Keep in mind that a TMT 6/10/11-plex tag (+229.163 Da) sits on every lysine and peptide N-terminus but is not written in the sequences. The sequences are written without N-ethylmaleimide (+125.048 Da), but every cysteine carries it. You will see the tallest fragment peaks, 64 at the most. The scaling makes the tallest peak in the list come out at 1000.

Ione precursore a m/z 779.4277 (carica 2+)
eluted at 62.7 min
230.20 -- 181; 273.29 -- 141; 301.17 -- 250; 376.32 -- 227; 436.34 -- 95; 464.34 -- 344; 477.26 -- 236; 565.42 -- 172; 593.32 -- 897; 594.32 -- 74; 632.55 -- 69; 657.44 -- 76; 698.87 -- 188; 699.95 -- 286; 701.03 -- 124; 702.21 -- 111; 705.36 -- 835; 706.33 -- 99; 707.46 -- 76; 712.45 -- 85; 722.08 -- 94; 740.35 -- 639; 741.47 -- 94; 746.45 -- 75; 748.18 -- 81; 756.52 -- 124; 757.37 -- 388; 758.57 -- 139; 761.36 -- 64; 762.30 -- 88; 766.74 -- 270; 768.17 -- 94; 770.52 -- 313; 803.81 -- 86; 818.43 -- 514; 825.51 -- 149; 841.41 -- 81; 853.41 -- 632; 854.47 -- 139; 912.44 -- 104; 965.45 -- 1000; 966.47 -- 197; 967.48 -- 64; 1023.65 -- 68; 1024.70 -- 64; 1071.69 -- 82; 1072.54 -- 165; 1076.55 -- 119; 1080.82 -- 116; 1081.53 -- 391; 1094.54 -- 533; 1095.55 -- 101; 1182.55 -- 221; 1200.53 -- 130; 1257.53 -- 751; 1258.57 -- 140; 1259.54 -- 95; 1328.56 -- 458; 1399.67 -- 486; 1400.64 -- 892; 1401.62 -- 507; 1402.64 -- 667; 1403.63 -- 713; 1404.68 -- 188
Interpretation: AYEFLCTK
Assignment confidence: high, 99%
Mods: only the fixed ones; Calculated monoisotopic mass: 1556.8314 Da; Mass error: +6.0 ppm; From protein: DnaJ heat shock protein family (Hsp40) member C13 (Dnajc13, D4AFX7); Position in protein: 1354-1361; Species: Mus musculus
Annotated peaks: 376.32 is y1 | 477.26 is y2 | 705.36 is y3 | 818.43 is y4 | 965.45 is y5 | 1094.54 is y6 | 1257.53 is y7 | 301.17 is b1 | 464.34 is b2 | 593.32 is b3 | 740.35 is b4 | 853.41 is b5 | 1081.53 is b6 | 1182.55 is b7 | 1076.55 is y6-H2O | 273.29 is a1 | 436.34 is a2 | 565.42 is a3 | 770.52 is precursor-H2O++ | 594.32 is b3 isotope | 706.33 is y3 isotope | 741.47 is b4 isotope | 854.47 is b5 isotope | 966.47 is y5 isotope | 1095.55 is y6 isotope | 1258.57 is y7 isotope

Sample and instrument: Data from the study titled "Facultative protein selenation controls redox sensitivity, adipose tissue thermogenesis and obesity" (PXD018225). The material is from Mus musculus. The digesting enzyme was trypsin. Recorded with CID fragmentation (instrument: LTQ Orbitrap Velos). The fragment scans are low resolution (about ±0.5 m/z).